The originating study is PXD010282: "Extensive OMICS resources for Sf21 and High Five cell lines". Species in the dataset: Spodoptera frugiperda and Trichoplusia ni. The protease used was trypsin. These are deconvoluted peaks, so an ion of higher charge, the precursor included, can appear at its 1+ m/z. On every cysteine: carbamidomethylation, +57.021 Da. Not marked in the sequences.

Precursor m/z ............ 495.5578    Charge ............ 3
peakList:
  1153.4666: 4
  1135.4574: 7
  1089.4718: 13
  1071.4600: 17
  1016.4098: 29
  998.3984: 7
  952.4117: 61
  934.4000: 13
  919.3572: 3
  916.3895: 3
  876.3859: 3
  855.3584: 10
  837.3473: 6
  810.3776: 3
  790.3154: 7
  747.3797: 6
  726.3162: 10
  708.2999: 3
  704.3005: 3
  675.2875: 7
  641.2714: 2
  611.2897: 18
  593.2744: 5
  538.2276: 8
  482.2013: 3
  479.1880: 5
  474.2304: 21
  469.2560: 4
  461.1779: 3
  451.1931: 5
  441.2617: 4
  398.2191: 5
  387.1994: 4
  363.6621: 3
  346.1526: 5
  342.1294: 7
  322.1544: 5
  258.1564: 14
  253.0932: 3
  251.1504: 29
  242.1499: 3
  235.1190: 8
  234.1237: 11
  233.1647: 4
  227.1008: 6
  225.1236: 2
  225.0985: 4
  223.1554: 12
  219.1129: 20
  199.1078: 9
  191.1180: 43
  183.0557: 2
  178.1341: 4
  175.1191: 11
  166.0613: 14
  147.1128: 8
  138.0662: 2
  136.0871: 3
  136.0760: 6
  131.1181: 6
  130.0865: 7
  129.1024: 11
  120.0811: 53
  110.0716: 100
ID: AFLHPEDHSEM[Oxidation]R
Confidence: firm
Modifications: oxidation on M11 | Formula: C63H93N19O21S | Monoisotopic mass: 1483.6514 Da | Intensity explained: 78% | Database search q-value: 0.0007
Annotated peaks:
ion	m/z
y1	175.1191
y2	322.1544
y3	451.1931
y4	538.2276
y5	675.2875
y6	790.3154
y7	919.3572
y8	1016.4098
y9	1153.4666
b2	219.1129
b4	469.2560
b7	810.3776
y2-CH4SO	258.1564
y3-CH4SO	387.1994
y4-CH4SO	474.2304
y5-CH4SO	611.2897
y6-CH4SO	726.3162
y7-CH4SO	855.3584
y8-CH4SO	952.4117
y8-H2O	998.3984
y9-CH4SO	1089.4718
y9-H2O	1135.4574
a2	191.1180
a4	441.2617
internal-PE-CO	199.1078
internal-LH-CO	223.1554
internal-HS	225.0985
internal-PE	227.1008
internal-HP	235.1190
internal-LH	251.1504
internal-DH	253.0932
internal-PED	342.1294
internal-FLH	398.2191
internal-HPED	479.1880
H immonium	110.0716
F immonium	120.0811